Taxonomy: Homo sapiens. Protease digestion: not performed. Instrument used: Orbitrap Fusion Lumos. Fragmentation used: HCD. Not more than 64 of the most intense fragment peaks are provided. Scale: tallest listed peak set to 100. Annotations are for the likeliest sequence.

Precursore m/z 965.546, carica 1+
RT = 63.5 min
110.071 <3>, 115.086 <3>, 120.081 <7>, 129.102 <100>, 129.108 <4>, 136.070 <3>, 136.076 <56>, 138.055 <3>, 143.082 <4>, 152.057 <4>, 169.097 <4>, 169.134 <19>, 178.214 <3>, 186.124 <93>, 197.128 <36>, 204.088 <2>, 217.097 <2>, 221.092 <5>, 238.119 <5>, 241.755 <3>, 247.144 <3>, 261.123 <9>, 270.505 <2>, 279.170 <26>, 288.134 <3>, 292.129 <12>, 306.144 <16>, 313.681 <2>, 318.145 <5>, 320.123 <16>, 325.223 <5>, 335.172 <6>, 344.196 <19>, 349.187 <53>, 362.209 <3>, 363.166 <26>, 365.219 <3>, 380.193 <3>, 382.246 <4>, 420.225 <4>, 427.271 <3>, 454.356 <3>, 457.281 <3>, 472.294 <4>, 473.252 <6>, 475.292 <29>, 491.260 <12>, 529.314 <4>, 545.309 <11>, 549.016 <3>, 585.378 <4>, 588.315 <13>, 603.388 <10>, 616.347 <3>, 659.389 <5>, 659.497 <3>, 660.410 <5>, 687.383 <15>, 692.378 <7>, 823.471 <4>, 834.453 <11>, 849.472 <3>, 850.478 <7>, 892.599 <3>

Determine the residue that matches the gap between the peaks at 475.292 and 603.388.
Gap: 128.096 | Match: lysine (K) | Residue mass: 128.095

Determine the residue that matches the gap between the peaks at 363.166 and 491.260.
A gap of 128.094 fits lysine (K), residue mass 128.095.

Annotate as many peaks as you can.
279.170  y(2)
475.292  y(4)
603.388  y(5)
660.410  y(6)
823.471  y(7)
143.082  b(2)
306.144  b(3)
363.166  b(4)
491.260  b(5)
588.315  b(6)
687.383  b(7)
834.453  b(8)
457.281  y(4)-H2O
473.252  b(5)-H2O
115.086  a(2)
335.172  a(4)
659.389  a(7)
292.129  int AYG
325.223  int KPV
344.196  int PVF
349.187  int YGK
382.246  int GKPV
420.225  int AYGK
472.294  int KPVF
120.081  Imm-F
136.076  Imm-Y

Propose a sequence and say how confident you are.
1. AAYGKPVFL [confident, 99%]

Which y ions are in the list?
y2, y4, y5, y6 and y7.

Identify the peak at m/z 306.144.
Ion: b(3). m/z: 306.144. Corresponds to the first 3 residues (AAY), charge 1+.

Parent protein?
Phosphatidylcholine-sterol acyltransferase (LCAT, P04180), residues 193 to 201.